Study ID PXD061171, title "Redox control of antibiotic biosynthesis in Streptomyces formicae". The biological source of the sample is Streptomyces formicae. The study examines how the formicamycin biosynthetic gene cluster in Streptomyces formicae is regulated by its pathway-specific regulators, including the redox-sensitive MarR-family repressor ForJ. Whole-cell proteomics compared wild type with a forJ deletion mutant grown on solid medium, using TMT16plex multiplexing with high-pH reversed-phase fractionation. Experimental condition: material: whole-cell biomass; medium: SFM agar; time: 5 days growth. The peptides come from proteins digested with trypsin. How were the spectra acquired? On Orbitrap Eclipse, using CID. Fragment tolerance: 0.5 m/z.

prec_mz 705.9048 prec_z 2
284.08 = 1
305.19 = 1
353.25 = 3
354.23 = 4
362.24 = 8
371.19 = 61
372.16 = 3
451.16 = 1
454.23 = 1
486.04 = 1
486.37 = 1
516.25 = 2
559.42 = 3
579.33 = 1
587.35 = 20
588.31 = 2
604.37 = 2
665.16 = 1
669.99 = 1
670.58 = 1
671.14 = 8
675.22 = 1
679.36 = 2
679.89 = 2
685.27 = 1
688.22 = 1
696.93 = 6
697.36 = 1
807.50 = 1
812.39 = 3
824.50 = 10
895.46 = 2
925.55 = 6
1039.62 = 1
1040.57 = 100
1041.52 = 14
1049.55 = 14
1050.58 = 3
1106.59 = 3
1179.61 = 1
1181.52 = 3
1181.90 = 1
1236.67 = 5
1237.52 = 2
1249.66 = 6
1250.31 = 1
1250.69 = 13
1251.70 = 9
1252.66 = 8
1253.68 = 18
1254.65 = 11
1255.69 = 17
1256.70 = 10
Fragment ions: 1040.57: b8; 371.19: y3; 587.35: b4; 1049.55: y10; 1041.52: b8 13C; 824.50: y7; 362.24: b1; 925.55: b7; 696.93: prec-H2O(2+); 1236.67: b10; 354.23: y3-NH3; 559.42: a4; 372.16: y3 13C; 353.25: y3-H2O; 812.39: b6; 1050.58: y10 13C; 588.31: b4 13C; 1237.52: b10 13C
Potential peptides:
#1 [TMTpro]-GPGAPQIDPVR [99%]
Calculated monoisotopic mass: 1409.7952 Da | Bond coverage: 6 of 10 | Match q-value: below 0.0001 | Organism: Streptomyces formicae | Observed mass: 1409.795 Da | Order taken from the database: P2-A4, P5-Q6, P9-V10